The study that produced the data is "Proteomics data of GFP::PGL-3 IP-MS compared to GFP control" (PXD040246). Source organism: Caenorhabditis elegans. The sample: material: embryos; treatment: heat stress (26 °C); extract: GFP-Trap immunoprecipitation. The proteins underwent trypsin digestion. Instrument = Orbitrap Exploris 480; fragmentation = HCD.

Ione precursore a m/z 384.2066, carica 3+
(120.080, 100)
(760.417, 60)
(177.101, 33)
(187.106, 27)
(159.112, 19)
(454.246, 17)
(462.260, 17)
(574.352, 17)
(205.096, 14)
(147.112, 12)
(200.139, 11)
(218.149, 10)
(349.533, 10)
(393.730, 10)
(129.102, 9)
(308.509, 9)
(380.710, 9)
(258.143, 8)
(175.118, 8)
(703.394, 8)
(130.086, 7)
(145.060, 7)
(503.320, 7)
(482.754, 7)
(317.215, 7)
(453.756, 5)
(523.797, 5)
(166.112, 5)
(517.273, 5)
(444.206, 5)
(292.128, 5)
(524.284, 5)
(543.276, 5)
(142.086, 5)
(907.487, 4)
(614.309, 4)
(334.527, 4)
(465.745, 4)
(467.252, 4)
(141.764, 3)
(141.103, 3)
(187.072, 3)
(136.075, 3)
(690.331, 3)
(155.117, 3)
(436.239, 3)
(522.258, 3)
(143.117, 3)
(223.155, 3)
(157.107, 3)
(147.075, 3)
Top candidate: VSGFGEAK(cm)VAK (prob. 75%)
Explained peaks: 120.080 (imm(F)); 129.102 (y1-H2O); 130.086 (y1-NH3); 145.060 (SG internal); 147.112 (y1); 159.112 (y3++); 177.101 (GF-CO internal); 187.072 (GE internal); 187.106 (b2); 200.139 (y2-H2O); 205.096 (GF internal); 218.149 (y2); 258.143 (AK(cm) internal); 292.128 (SGF internal); 317.215 (y3); 380.710 (y7++); 444.206 (GEAK(cm) internal); 454.246 (y8++); 482.754 (y9++); 503.320 (y4); 517.273 (y10-H2O++); 574.352 (y5); 703.394 (y6); 760.417 (y7); 907.487 (y8)